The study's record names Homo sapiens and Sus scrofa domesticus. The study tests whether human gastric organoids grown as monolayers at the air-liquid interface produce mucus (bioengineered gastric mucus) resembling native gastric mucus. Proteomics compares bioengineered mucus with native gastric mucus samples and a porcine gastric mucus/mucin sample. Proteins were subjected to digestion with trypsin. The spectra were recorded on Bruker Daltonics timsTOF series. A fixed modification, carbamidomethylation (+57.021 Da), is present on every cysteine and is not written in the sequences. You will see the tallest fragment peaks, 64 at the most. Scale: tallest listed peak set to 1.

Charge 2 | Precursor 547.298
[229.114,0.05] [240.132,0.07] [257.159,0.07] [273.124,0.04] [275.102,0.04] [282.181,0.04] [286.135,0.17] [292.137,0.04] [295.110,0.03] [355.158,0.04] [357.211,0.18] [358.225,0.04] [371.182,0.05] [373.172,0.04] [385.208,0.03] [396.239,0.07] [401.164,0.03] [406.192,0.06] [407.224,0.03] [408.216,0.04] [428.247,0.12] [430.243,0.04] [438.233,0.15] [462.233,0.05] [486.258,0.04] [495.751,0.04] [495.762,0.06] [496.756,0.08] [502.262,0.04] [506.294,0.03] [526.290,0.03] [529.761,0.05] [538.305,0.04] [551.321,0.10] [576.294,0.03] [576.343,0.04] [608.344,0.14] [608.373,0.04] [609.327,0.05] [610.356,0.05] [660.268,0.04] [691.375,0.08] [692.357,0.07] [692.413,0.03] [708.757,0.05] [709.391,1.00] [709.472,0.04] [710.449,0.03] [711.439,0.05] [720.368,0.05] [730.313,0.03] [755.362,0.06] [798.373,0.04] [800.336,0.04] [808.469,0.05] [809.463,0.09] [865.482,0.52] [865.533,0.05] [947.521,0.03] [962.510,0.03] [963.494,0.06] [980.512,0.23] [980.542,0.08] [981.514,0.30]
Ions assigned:
438.233 y3+
551.321 y4+
608.344 y5+
709.391 y6+
808.469 y7+
865.482 y8+
980.512 y9+
229.114 b2+
286.135 b3+
385.208 b4+
486.258 b5+
691.375 y6-H2O+
692.357 y6-NH3+
962.510 y9-H2O+
963.494 y9-NH3+
373.172 internal-DGVT
Match: LDGVTGLYQK (confident)
Mods: none; Formula: C49H80N12O16; Bonds covered: 7 of 9; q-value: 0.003; Observed mass: 1092.581 Da; Residues whose order the peaks leave open: Y8-K10